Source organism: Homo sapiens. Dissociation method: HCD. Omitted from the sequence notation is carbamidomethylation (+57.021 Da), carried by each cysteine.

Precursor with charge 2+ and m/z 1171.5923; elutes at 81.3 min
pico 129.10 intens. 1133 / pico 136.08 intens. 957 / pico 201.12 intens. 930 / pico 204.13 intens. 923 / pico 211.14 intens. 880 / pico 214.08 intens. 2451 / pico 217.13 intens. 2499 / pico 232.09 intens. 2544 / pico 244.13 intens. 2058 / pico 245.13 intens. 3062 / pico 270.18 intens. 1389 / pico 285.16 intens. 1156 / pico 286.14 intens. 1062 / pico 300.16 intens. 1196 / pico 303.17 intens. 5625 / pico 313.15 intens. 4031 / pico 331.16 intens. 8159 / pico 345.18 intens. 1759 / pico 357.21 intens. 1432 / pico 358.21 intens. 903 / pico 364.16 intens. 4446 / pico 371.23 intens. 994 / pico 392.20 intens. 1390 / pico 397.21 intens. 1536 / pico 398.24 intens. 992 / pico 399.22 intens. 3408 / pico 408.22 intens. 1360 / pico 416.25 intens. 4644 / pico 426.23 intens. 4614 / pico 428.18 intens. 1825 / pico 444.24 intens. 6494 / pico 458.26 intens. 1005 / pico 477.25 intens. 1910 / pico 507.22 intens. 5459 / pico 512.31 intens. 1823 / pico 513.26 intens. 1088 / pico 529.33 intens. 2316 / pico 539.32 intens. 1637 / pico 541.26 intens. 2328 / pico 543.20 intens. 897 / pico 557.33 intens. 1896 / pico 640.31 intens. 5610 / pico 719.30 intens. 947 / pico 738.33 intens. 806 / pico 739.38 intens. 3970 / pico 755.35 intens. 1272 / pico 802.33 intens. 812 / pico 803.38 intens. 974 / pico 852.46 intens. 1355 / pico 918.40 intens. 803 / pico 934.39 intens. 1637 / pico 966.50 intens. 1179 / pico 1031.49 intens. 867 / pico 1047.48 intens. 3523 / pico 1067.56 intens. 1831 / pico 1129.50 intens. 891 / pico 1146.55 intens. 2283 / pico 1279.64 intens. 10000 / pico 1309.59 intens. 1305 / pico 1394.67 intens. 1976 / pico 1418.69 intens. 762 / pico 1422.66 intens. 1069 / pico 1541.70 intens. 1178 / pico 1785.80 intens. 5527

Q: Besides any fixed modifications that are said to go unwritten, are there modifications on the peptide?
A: Nope.

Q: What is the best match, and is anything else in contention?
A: {"SSGVLLPFFDPDTNIVYLCGK": "99%"}

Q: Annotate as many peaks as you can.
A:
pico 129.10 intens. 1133 y1-H2O / pico 136.08 intens. 957 Y immonium / pico 201.12 intens. 930 none / pico 204.13 intens. 923 y2 / pico 211.14 intens. 880 int(LP) / pico 214.08 intens. 2451 b3-H2O / pico 217.13 intens. 2499 int(PF-CO) / pico 232.09 intens. 2544 b3 / pico 244.13 intens. 2058 int(SGV) / pico 245.13 intens. 3062 int(PF) / pico 270.18 intens. 1389 int(GVL) / pico 285.16 intens. 1156 none / pico 286.14 intens. 1062 none / pico 300.16 intens. 1196 none / pico 303.17 intens. 5625 a4 / pico 313.15 intens. 4031 b4-H2O / pico 331.16 intens. 8159 b4 / pico 345.18 intens. 1759 none / pico 357.21 intens. 1432 int(SGVL) / pico 358.21 intens. 903 int(LPF) / pico 364.16 intens. 4446 y3 / pico 371.23 intens. 994 none / pico 392.20 intens. 1390 int(PFF) / pico 397.21 intens. 1536 none / pico 398.24 intens. 992 none / pico 399.22 intens. 3408 none / pico 408.22 intens. 1360 none / pico 416.25 intens. 4644 a5 / pico 426.23 intens. 4614 b5-H2O / pico 428.18 intens. 1825 int(PDTN) / pico 444.24 intens. 6494 b5 / pico 458.26 intens. 1005 none / pico 477.25 intens. 1910 y4 / pico 507.22 intens. 5459 int(PFFD) / pico 512.31 intens. 1823 none / pico 513.26 intens. 1088 none / pico 529.33 intens. 2316 a6 / pico 539.32 intens. 1637 b6-H2O / pico 541.26 intens. 2328 int(PDTNI) / pico 543.20 intens. 897 none / pico 557.33 intens. 1896 b6 / pico 640.31 intens. 5610 y5 / pico 719.30 intens. 947 none / pico 738.33 intens. 806 none / pico 739.38 intens. 3970 y6 / pico 755.35 intens. 1272 none / pico 802.33 intens. 812 none / pico 803.38 intens. 974 none / pico 852.46 intens. 1355 y7 / pico 918.40 intens. 803 none / pico 934.39 intens. 1637 none / pico 966.50 intens. 1179 none / pico 1031.49 intens. 867 none / pico 1047.48 intens. 3523 none / pico 1067.56 intens. 1831 y9 / pico 1129.50 intens. 891 none / pico 1146.55 intens. 2283 none / pico 1279.64 intens. 10000 y11 / pico 1309.59 intens. 1305 none / pico 1394.67 intens. 1976 y12 / pico 1418.69 intens. 762 none / pico 1422.66 intens. 1069 none / pico 1541.70 intens. 1178 none / pico 1785.80 intens. 5527 none

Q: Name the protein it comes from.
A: Coronin-1A (CORO1A, P31146), residues 267 to 287.

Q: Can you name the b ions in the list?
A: b3, b4, b5 and b6.